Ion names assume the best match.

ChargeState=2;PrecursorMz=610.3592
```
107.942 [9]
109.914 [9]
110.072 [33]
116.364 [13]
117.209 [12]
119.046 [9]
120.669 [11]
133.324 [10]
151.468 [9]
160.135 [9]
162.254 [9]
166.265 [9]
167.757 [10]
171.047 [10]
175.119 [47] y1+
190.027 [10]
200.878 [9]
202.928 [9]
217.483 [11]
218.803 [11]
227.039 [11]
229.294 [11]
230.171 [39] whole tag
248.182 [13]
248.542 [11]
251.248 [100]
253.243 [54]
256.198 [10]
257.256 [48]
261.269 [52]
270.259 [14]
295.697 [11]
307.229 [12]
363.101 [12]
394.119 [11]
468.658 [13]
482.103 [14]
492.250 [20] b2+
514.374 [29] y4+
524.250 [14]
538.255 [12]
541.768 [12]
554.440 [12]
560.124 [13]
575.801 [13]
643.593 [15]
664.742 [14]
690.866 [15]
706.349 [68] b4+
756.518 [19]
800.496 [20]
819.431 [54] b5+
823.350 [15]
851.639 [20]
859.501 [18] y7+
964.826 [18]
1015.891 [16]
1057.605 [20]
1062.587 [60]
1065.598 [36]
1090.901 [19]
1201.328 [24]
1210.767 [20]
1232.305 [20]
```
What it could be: {"[TMT6plex]-MMVDLLLR": 0.95}
Chemical formula: C51[13C]4H99N12[15N]O13S2
Bond coverage: 5 of 7
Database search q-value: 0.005
Organism: Mytilus galloprovincialis
Stretches of unproven order: V3-D4

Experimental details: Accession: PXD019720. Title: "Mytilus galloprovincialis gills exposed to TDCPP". The sample was sourced from Mytilus galloprovincialis. Experimental condition: run type: fraction series; material: gills; mixed conditions: control, solvent control (acetone) and TDCPP 10 µg/L at 7 and 28 days; extract: high pH reversed-phase peptide fraction; fraction: fraction 8. Digest: trypsin. What were the spectra measured on? LTQ Orbitrap Elite.